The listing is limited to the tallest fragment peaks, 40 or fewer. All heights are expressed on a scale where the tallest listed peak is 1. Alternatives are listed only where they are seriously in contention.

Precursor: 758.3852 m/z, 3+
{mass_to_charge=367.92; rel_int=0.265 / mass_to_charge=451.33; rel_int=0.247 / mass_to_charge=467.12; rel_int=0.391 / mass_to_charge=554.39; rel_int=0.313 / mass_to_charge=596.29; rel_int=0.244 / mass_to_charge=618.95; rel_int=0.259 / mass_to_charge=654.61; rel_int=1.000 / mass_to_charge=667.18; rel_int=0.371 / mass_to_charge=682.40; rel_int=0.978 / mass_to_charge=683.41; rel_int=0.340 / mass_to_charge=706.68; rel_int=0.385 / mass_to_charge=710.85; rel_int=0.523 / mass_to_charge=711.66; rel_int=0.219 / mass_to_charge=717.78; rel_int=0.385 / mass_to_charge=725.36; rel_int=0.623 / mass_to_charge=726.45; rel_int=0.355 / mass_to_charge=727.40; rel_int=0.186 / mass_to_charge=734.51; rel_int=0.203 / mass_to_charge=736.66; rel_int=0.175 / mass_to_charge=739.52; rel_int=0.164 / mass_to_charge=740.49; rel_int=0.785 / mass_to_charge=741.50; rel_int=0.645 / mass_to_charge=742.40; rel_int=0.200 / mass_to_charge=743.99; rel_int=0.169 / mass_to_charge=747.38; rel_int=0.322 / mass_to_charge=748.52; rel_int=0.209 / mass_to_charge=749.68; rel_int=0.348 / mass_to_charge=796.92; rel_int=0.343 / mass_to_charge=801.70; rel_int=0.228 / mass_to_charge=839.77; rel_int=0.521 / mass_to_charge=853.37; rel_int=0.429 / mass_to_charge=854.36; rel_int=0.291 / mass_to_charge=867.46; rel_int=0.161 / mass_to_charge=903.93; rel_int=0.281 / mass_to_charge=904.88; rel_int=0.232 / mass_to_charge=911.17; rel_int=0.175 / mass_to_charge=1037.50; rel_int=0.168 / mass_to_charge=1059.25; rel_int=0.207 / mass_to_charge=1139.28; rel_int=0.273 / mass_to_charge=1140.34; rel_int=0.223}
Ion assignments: 467.12 (y3 +YER); 596.29 (y4 +E); 725.36 (y5 +E); 853.37 (y6 +Q); 1037.50 (y8 +AL); 682.40 (b3 +[TMTpro]-DYV); 618.95 (b8++); 654.61 (b9++ +A); 710.85 (b10++ +L); 839.77 (b12++ +QE); 903.93 (b13++ +E); 683.41 (b3 13C); 726.45 (y5 13C); 854.36 (y6 13C)
Candidate: [TMTpro]-DYVPSQLEALQEEYER
Match confidence: good
Mass error: +6.8 ppm
Protein: Intraflagellar transport protein 172 homolog (IFT172, Q9UG01)
Position in protein: 1251-1266
Organism: Homo sapiens
Precursor neutral mass: 2272.134 Da

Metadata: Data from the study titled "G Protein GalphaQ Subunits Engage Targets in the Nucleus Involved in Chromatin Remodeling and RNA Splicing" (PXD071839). This one is from Homo sapiens. Recorded for this sample: strain: HEK293A; material: cells; extract: streptavidin pulldown of biotinylated proteins; multiplexed conditions: Galphaq(Q209L)-TurboID, Galphaq(wild type)-TurboID, TurboID-CaaX control. The digestion used trypsin. Fragment spectra were generated by CID and measured on Orbitrap Fusion. MS2 resolution: low (0.5 m/z tolerance).